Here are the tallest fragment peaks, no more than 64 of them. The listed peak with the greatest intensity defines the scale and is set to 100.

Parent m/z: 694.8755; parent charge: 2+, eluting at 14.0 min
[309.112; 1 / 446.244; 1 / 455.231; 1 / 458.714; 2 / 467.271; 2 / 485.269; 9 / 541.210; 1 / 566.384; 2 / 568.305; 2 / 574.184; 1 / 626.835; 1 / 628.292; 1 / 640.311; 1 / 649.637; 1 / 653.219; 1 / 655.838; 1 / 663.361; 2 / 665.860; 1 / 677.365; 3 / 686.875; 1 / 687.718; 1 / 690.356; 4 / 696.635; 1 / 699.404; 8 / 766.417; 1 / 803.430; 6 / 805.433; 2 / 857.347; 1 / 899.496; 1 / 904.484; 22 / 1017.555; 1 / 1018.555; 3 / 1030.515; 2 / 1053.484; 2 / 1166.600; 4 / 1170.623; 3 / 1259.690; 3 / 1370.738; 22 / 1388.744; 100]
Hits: {"ENKITITNDKGR": 0.90}
Modifications: none | Elemental formula: C57H101N19O21 | Calculated monoisotopic mass: 1387.7419 Da | Precursor error: -4.0 ppm | Matched intensity: 69% | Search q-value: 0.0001 | Observed mass: 1387.736 Da
Peak labels: {"b4+": 485.269, "b5-H2O+": 568.305, "y6+": 690.356, "b6+": 699.404, "y7+": 803.430, "y8+": 904.484, "y9+": 1017.555, "y11+": 1259.690, "precursor+": 1388.744}

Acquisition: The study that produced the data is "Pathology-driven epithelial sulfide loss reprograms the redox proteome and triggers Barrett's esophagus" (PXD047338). The sample was sourced from Homo sapiens. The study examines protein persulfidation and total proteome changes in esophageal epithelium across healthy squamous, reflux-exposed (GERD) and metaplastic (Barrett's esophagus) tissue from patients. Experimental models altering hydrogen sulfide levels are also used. The sample: material: esophageal biopsy. Proteolysis was carried out with trypsin. Acquisition was done on timsTOF Pro 2.